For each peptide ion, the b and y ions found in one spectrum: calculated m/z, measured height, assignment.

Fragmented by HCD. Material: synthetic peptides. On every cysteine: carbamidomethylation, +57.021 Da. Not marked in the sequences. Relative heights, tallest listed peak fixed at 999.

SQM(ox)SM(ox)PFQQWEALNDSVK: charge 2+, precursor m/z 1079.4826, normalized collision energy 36
1. 147.113[360] = y1
2. 216.098[999] = b2
3. 246.181[210] = y2
4. 333.213[450] = y3
5. 363.133[519] = b3
6. 448.240[260] = y4
7. 450.165[350] = b4
8. 562.283[579] = y5
9. 675.367[480] = y6
10. 746.404[609] = y7
11. 875.447[340] = y8
12. 1061.526[509] = y9
13. 1189.585[190] = y10
14. 1317.643[140] = y11
15. 1561.765[460] = y13

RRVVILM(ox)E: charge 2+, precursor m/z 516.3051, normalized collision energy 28
1. 148.060[120] = y1
2. 256.177[50] = b4++
3. 295.096[539] = y2
4. 312.719[170] = b5++
5. 313.210[110] = b2
6. 369.261[470] = b6++
7. 408.180[250] = y3
8. 442.779[999] = b7++
9. 511.346[70] = b4
10. 521.264[80] = y4
11. 624.430[110] = b5
12. 737.514[240] = b6

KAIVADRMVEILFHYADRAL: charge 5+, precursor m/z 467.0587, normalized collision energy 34
1. 132.102[60] = y1
2. 200.139[130] = b2
3. 252.157[20] = b7+++
4. 313.223[460] = b3
5. 359.240[120] = y3
6. 377.732[320] = b7++
7. 412.292[240] = b4
8. 423.217[999] = y7++
9. 443.252[270] = b8++
10. 474.267[90] = y4
11. 483.329[20] = b5
12. 492.787[350] = b9++
13. 496.751[539] = y8++
14. 545.304[450] = y5
15. 553.293[529] = y9++
16. 557.308[539] = b10++
17. 578.643[40] = y14+++
18. 609.835[210] = y10++
19. 613.850[70] = b11++
20. 616.986[110] = y15+++
21. 640.665[240] = y16+++
22. 674.356[90] = y11++
23. 708.367[909] = y6
24. 710.382[70] = b18+++
25. 754.457[20] = b7
26. 845.426[260] = y7
27. 885.497[30] = b8
28. 929.506[20] = b16++
29. 984.566[10] = b9
30. 992.495[100] = y8
31. 1105.579[10] = y9
32. 1113.609[20] = b10

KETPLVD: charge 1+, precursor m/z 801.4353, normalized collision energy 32
1. 233.113[130] = y2
2. 258.145[100] = b2
3. 346.197[40] = y3
4. 359.193[410] = b3
5. 443.250[999] = y4
6. 544.298[320] = y5
7. 569.329[190] = b5
8. 668.398[509] = b6

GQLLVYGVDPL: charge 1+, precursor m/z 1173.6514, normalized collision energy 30
1. 186.087[350] = b2
2. 229.155[569] = y2
3. 299.171[999] = b3
4. 344.182[260] = y3
5. 412.255[569] = b4
6. 511.324[390] = b5
7. 663.335[170] = y6
8. 674.387[100] = b6
9. 731.409[130] = b7
10. 762.403[20] = y7
11. 830.477[70] = b8

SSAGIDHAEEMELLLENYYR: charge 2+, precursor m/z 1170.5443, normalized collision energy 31
1. 175.119[615] = y1
2. 303.130[615] = b4
3. 338.182[154] = y2
4. 416.214[77] = b5
5. 501.246[230] = y3
6. 531.241[154] = b6
7. 615.289[768] = y4
8. 668.300[768] = b7
9. 739.337[692] = b8
10. 744.331[692] = y5
11. 857.415[768] = y6
12. 868.380[538] = b9
13. 905.427[692] = y14++
14. 962.941[230] = y15++
15. 970.499[692] = y7
16. 997.422[384] = b10
17. 1047.994[230] = y17++
18. 1083.583[692] = y8
19. 1127.028[77] = y19++
20. 1128.463[230] = b11
21. 1212.626[538] = y9
22. 1257.505[384] = b12
23. 1343.666[615] = y10
24. 1370.589[307] = b13
25. 1472.709[615] = y11
26. 1483.673[230] = b14
27. 1601.752[845] = y12
28. 1672.789[999] = y13
29. 1809.848[307] = y14
30. 1924.875[307] = y15

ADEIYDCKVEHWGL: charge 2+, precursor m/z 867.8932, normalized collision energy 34
1. 132.102[20] = y1
2. 187.071[659] = b2
3. 316.114[999] = b3
4. 375.203[110] = y3
5. 429.198[100] = b4
6. 512.262[210] = y4
7. 514.753[30] = y8++
8. 592.261[30] = b5
9. 641.304[80] = y5
10. 653.798[50] = y10++
11. 680.796[30] = b11++
12. 710.340[20] = y11++
13. 740.373[60] = y6
14. 774.861[20] = y12++
15. 868.468[90] = y7
16. 995.414[20] = b8
17. 1028.498[100] = y8
18. 1094.482[50] = b9
19. 1143.525[120] = y9
20. 1223.525[80] = b10
21. 1306.589[190] = y10
22. 1360.584[70] = b11
23. 1419.673[20] = y11

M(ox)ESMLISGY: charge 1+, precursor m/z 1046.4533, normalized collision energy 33
1. 182.081[100] = y1
2. 239.103[90] = y2
3. 277.085[999] = b2
4. 326.135[60] = y3
5. 364.117[889] = b3
6. 495.158[529] = b4
7. 608.242[340] = b5
8. 721.326[60] = b6

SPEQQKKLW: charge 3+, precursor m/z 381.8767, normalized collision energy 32
1. 185.092[155] = b2
2. 205.097[999] = y1
3. 318.181[310] = y2
4. 415.748[69] = y6++
5. 446.276[396] = y3
6. 480.269[362] = y7++
7. 528.795[396] = y8++
8. 574.371[241] = y4
9. 702.430[155] = y5
10. 830.488[86] = y6
11. 959.531[103] = y7